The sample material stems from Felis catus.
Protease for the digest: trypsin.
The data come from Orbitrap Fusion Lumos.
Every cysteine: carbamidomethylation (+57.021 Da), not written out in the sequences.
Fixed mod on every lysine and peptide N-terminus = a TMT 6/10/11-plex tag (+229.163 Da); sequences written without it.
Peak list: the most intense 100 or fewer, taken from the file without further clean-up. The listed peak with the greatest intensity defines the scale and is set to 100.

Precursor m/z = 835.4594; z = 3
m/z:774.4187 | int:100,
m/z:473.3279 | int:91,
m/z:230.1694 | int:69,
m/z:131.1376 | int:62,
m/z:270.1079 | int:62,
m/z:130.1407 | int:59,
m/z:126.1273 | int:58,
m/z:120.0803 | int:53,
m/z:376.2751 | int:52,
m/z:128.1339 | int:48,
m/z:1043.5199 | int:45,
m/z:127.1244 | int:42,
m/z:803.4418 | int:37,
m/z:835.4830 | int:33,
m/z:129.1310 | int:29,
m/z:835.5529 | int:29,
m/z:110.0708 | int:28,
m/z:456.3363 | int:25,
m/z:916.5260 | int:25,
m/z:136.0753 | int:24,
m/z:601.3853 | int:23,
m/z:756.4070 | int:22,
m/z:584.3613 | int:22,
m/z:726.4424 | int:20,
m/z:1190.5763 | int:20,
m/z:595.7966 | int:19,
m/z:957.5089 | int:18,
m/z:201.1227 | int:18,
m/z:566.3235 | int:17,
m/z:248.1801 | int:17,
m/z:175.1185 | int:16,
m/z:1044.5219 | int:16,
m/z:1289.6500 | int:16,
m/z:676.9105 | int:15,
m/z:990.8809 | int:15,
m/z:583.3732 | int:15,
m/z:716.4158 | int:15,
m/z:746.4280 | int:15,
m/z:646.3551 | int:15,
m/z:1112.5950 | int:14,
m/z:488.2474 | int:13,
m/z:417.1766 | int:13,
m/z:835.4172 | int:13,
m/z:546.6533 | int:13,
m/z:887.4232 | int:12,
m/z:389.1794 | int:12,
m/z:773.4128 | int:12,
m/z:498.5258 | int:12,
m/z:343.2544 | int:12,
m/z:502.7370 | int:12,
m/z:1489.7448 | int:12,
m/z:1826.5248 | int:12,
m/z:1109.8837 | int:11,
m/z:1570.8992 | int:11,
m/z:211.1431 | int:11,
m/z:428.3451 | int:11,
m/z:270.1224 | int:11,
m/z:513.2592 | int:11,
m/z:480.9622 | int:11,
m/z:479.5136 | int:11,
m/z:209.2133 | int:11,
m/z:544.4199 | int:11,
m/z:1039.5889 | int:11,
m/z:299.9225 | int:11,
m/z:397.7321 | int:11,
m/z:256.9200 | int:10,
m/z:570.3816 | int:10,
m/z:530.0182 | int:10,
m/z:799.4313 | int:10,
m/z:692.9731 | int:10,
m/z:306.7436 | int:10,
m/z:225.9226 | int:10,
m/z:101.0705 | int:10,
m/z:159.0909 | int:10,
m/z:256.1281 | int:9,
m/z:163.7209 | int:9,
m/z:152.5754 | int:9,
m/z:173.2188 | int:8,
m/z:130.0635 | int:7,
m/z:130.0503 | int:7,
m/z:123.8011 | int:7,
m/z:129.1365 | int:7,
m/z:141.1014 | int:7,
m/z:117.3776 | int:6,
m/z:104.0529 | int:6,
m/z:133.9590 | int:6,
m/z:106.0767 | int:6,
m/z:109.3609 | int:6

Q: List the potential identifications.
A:
- ESLSQPGDFVLSVLSDQPK (99%)

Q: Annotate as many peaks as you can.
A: Q immonium = 101.0705; F immonium = 120.0803; reporter ion = 126.1273; reporter ion = 127.1244; reporter ion = 128.1339; reporter ion = 129.1310; reporter ion = 129.1365; reporter ion = 130.1407; reporter ion = 131.1376; intact tag = 230.1694; PGD internal = 270.1079; y1+ = 376.2751; PGDF internal = 417.1766; y2+ = 473.3279; y3-H2O+ = 583.3732; y3-NH3+ = 584.3613; y3+ = 601.3853; b4+ = 646.3551; y4+ = 716.4158; b5-H2O+ = 756.4070; b5+ = 774.4187; y5+ = 803.4418; y6+ = 916.5260; b8+ = 1043.5199; b8+ M+1 = 1044.5219; b9+ = 1190.5763; b10+ = 1289.6500; b12+ = 1489.7448